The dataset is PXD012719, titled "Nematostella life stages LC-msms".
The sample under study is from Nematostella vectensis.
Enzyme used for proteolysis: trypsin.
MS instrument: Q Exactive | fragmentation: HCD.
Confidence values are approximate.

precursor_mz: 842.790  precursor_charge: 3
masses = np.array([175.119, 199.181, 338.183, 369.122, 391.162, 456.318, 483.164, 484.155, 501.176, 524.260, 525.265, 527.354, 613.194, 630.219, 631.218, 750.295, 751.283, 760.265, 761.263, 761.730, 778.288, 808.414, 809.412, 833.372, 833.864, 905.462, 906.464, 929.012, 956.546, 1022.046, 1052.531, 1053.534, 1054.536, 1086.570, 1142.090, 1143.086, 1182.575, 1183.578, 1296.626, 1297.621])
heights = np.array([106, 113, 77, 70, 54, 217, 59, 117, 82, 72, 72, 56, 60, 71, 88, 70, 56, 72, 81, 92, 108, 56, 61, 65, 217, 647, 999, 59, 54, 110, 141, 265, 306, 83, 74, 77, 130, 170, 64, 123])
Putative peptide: LLQEGETIEGLHHLSPEELLLR [uncertain]
Measured neutral mass: 2525.348 Da
Assignments:
- 175.119: y1
- 199.181: a2
- 929.012: y16^2
- 956.546: y8
- 1022.046: y18^2
- 1052.531: b10-H2O
- 1054.536: b19-H2O^2
- 1086.570: y19^2
- 1142.090: y20-NH3^2